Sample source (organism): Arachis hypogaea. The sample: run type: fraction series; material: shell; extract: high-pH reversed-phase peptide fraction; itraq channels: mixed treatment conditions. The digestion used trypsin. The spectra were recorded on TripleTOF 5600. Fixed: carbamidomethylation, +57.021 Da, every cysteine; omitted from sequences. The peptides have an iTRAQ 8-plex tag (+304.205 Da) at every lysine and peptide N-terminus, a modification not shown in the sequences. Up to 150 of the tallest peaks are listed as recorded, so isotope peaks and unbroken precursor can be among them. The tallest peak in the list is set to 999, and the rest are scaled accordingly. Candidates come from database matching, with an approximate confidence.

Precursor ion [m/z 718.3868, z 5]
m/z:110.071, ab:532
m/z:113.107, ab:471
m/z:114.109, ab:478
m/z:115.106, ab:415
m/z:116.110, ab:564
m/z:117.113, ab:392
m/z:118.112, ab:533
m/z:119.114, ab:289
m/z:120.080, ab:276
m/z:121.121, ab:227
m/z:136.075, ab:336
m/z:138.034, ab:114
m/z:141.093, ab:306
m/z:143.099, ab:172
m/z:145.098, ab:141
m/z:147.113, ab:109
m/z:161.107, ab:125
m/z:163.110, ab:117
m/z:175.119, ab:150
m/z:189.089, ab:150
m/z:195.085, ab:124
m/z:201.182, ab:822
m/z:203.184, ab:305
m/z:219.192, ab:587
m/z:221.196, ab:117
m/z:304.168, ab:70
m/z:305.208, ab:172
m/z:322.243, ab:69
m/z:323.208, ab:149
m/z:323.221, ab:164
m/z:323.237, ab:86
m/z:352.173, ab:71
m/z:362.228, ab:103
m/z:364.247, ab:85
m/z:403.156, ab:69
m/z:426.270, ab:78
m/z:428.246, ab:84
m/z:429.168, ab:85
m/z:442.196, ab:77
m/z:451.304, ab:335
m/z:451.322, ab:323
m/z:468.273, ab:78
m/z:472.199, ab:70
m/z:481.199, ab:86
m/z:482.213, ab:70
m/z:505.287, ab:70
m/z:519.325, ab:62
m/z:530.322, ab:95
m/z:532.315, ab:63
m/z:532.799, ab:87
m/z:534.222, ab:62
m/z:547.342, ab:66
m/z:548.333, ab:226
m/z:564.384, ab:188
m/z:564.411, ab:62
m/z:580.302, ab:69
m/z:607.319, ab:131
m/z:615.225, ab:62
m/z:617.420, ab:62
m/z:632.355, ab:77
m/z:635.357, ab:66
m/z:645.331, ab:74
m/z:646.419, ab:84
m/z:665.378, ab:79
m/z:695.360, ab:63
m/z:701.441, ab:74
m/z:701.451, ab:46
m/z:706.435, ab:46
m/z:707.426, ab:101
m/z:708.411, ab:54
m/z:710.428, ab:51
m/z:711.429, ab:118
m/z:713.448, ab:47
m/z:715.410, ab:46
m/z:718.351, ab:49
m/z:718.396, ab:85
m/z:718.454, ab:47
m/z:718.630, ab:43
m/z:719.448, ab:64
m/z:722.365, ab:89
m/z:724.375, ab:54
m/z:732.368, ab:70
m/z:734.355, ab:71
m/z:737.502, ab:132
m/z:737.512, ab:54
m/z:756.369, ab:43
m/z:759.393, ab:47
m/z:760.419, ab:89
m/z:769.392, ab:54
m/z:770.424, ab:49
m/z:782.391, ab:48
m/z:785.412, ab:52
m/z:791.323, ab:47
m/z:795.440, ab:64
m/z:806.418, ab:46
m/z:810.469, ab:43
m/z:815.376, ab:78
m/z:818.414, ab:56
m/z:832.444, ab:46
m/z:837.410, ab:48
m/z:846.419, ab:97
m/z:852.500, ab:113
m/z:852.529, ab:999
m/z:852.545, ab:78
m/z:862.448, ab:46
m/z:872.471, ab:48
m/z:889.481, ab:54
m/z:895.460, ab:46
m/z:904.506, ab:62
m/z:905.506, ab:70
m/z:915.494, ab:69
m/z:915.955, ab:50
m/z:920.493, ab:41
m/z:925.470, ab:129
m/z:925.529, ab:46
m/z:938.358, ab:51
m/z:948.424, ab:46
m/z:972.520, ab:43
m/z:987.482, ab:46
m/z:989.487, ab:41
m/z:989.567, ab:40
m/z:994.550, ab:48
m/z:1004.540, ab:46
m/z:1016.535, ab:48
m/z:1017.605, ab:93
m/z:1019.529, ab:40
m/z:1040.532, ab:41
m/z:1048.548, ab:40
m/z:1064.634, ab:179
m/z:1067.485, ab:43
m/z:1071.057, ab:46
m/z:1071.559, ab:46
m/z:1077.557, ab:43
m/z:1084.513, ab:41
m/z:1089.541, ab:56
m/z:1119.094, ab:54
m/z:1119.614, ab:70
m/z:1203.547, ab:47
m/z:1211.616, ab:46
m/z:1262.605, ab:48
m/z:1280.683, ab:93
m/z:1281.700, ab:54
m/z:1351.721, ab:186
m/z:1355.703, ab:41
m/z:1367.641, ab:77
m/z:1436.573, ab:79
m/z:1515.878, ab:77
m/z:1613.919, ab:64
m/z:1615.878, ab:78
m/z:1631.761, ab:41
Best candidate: KDPN(+0.98)SEAPSSSTYVPRDEIFGHLK 0.50; something else 0.50
What each peak is: 451.32 y1; 564.41 y2; 701.45 y3; 1515.88 y10; 889.48 y12^2; 1119.09 y17^2; 737.51 b1; 852.55 b2; 1064.63 b4; 1280.68 b6; 1351.72 b7; 987.48 b13^2; 759.39 b9-18^2; 110.07 immonium H; 136.08 immonium Y; 113.11 reporter ion; 114.11 reporter ion; 115.11 reporter ion; 116.11 reporter ion; 117.11 reporter ion; 118.11 reporter ion; 119.11 reporter ion; 121.12 reporter ion